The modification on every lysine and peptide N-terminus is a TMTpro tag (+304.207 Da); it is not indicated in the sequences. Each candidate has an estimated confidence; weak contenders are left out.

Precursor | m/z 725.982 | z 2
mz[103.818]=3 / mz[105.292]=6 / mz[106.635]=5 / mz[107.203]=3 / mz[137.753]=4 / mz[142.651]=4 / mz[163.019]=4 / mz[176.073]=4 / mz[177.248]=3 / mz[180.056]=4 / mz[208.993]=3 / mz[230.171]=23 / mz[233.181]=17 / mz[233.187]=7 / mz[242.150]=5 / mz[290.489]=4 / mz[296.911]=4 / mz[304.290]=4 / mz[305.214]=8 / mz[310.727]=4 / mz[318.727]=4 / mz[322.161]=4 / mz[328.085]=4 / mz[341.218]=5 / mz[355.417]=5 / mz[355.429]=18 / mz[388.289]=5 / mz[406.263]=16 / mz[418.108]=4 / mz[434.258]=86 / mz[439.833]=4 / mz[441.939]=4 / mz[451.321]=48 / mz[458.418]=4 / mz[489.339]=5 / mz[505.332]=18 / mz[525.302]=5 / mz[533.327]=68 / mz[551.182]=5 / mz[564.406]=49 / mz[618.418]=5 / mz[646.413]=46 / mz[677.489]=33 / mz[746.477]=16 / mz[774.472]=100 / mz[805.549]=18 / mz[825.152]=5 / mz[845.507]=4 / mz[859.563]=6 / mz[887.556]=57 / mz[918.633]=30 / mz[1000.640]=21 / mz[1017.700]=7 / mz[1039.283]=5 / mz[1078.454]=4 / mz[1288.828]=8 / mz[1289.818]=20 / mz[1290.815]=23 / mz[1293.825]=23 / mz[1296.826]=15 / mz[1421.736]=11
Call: EVIQLIK 65% or EVLQLLK 10% or EVLQILK 10% or EVIQILK 10%
The sequence fits with Ile and with Leu.
Measured neutral mass: 1449.949 Da
Annotated peaks, assuming the first: 242.150 int. IQ; 305.214 whole tag; 341.218 int. VIQ; 406.263 a1; 434.258 b1; 451.321 y1; 505.332 a2; 533.327 b2; 564.406 y2; 618.418 a3; 646.413 b3; 677.489 y3; 746.477 a4; 774.472 b4; 805.549 y4; 859.563 a5; 887.556 b5; 918.633 y5; 1000.640 b6; 1017.700 y6

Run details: The sample comes from Mus musculus. Recorded for this sample: run type: fraction series; material: white adipose tissue; fraction: basic pH reverse phase fraction 40. Protease: trypsin. Acquired on Q Exactive HF with HCD.